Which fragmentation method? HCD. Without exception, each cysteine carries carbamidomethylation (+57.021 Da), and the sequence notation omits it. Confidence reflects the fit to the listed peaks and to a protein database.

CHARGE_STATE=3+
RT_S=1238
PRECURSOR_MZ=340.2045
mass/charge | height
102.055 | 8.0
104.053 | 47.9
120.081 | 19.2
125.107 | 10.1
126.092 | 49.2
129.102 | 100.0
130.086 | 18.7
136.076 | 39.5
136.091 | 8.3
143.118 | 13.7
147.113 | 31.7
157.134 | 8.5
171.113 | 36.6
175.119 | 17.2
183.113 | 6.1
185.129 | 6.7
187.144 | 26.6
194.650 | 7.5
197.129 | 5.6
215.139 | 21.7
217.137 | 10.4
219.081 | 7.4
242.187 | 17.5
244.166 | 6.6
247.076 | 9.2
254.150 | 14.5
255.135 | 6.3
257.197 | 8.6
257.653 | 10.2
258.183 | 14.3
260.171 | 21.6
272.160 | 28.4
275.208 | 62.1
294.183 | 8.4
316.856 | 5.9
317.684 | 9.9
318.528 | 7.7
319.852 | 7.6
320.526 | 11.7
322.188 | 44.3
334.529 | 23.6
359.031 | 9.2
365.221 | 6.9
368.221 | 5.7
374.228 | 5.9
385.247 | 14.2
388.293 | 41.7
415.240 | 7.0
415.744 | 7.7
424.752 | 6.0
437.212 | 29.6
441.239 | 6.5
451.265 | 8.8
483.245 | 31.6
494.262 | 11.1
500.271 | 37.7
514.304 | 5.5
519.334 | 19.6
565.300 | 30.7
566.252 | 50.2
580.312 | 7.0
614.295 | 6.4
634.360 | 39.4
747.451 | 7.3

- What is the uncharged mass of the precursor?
  1017.592 Da, from (m/z − 1.00728) × 3.

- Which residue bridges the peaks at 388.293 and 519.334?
  A difference of 131.041 is observed; it matches methionine (M), residue mass 131.040.

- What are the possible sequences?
  (ac)-KTLDMIKK
Confidence: secure

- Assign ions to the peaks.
  y1-H2O (129.102); y2 (275.208); M immonium (104.053); y3 (388.293); y5 (634.360); b4 (500.271); b1 (171.113); y1 (147.113); b4-NH3 (483.245); b2 (272.160); internal TL-CO (187.144); parent-NH3³⁺ (334.529); internal TL (215.139); y4²⁺ (260.171); y4 (519.334); y1-NH3 (130.086); internal IK (242.187); b2-H2O (254.150); y2-NH3 (258.183); b3 (385.247); a1 (143.118); y5²⁺ (317.684); internal DM (247.076); y2-H2O (257.197); y7-H2O²⁺ (415.744); y3²⁺ (194.650); internal DM-CO (219.081); y6 (747.451); y6-H2O²⁺ (365.221); a2 (244.166); b2-NH3 (255.135); y7²⁺ (424.752); y6²⁺ (374.228); b3-NH3 (368.221); internal TL-H2O (197.129)

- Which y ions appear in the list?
  y1, y2, y3, y4, y5, y6 and y7.

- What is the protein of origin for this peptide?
  Putative endoplasmin-like protein (HSP90B2P, Q58FF3), residues 124 to 131 (other genes whose proteins hold it: 1).

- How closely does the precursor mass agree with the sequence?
  Taking 340.2037 as the calculated m/z, the error equals +2.4 ppm.

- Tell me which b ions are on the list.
  b1, b2, b3 and b4.